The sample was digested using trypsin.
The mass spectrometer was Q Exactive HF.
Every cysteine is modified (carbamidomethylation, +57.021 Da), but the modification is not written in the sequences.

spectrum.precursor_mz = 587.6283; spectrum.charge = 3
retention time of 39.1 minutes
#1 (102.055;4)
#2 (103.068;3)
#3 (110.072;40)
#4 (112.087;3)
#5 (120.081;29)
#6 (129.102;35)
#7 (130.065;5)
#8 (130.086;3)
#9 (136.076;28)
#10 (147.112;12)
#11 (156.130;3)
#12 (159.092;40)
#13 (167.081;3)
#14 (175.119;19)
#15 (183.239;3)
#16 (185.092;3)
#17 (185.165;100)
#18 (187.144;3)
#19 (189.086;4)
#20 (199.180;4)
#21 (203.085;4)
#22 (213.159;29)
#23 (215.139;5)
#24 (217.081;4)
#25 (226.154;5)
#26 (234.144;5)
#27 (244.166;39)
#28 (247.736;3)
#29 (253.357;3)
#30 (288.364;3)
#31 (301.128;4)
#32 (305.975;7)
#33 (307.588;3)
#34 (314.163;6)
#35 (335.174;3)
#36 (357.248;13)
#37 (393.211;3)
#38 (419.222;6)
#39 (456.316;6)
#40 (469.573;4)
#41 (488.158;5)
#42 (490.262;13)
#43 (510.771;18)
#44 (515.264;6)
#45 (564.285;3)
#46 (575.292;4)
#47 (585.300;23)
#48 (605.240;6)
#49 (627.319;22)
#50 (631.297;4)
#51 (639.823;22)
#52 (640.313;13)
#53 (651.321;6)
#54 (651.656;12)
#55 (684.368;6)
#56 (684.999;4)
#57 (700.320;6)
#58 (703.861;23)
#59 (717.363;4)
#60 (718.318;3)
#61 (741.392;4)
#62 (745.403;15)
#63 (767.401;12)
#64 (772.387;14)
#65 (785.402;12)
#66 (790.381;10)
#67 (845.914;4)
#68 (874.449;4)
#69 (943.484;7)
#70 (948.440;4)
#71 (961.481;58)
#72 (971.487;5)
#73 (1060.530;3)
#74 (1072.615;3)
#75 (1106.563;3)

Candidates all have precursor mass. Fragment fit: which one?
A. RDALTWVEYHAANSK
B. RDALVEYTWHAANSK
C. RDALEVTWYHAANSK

RDALEVTWYHAANSK, labeled C. b and y ions with a match: 8 for A, 7 for B and 12 for C.

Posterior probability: 99%
Assigned peaks:
m/z 147.112: y1
m/z 234.144: y2
m/z 419.222: y4
m/z 490.262: y5
m/z 627.319: y6
m/z 314.163: y6 2+
m/z 790.381: y7
m/z 585.300: b5
m/z 684.368: b6
m/z 785.402: b7
m/z 393.211: b7 2+
m/z 971.487: b8
m/z 129.102: y1-H2O
m/z 130.086: y1-NH3
m/z 767.401: b7-H2O
m/z 102.055: imm(E)
m/z 110.072: imm(H)
m/z 112.087: imm(R-NH3)
m/z 136.076: imm(Y)
m/z 159.092: imm(W)
Probably mixed in: LVSESSDVLPK/2 at m/z 587.32, with b2 213.159, y2 244.166, y3 357.248, y4 456.316, b7 718.318, y7 745.403, y8 874.449, y9 961.481